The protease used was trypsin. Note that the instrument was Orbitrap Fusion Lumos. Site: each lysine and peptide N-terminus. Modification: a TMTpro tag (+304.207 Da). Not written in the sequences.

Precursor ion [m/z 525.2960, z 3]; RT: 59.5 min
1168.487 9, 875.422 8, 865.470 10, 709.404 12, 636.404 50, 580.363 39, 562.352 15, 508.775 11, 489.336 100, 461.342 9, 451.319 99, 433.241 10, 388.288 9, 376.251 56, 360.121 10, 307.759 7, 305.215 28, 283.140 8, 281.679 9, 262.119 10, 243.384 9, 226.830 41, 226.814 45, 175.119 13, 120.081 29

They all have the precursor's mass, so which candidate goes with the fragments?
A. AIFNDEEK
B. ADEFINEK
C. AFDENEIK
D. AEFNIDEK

Result: A, AIFNDEEK.

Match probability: 0.99
Labelled peaks:
m/z 451.319: y1
m/z 580.363: y2
m/z 709.404: y3
m/z 376.251: b1
m/z 489.336: b2
m/z 636.404: b3
m/z 865.470: b5
m/z 562.352: y2-H2O
m/z 281.679: y2-H2O 2+
m/z 461.342: a2
m/z 262.119: FN internal
m/z 120.081: imm. F
m/z 305.215: whole tag